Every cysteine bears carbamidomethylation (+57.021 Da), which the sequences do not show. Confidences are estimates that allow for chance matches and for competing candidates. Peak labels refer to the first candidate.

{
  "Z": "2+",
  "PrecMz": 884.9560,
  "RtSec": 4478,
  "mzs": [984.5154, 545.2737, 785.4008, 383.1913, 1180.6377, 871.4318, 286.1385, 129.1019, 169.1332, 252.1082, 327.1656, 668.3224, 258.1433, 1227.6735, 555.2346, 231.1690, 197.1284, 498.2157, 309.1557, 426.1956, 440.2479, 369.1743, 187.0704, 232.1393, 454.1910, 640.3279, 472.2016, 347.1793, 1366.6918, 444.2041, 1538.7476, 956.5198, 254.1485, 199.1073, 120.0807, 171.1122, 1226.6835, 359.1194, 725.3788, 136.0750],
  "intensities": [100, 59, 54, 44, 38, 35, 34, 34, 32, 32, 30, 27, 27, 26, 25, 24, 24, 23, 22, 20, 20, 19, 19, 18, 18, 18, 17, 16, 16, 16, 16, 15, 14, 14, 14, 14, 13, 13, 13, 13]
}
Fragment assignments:
ion	m/z
y2 +IV	231.17
y8	785.40
b5	545.27
b8 +PTQ	871.43
b9 +L	984.52
b11 +PV	1180.64
b13 +GE	1366.69
b15 +N(deam)G	1538.75
a9	956.52
int PVG	254.15
int GLD	286.14
int PTQ-H2O	309.16
int PTQ	327.17
int GEN(deam)G	359.12
int GLDP	383.19
int PTQL	440.25
int PVGEN(deam)	498.22
Top candidate: KMGLDPTQLPVGEN(deam)GIV
Match probability: 0.85
Next best: something else 0.15
Modified residues: deamidation on N14
Formula: C77H129N19O26S
Monoisotopic mass: 1767.9077 Da
Cleavages seen: 6 of 16
Protein match: Methylthioribulose-1-phosphate dehydratase (Apip, Q9WVQ5)
Order taken from the database: K1-D5, P6-Q8, P10-V11, G12-E13, N14-G15, I16-V17

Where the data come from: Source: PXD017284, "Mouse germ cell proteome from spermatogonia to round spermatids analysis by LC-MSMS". The sample originates from Mus musculus. Sample details: material: male germ cells; fraction: fraction 2. Proteins were proteolysed with trypsin. Fragment spectra were generated by HCD and measured on Q Exactive HF.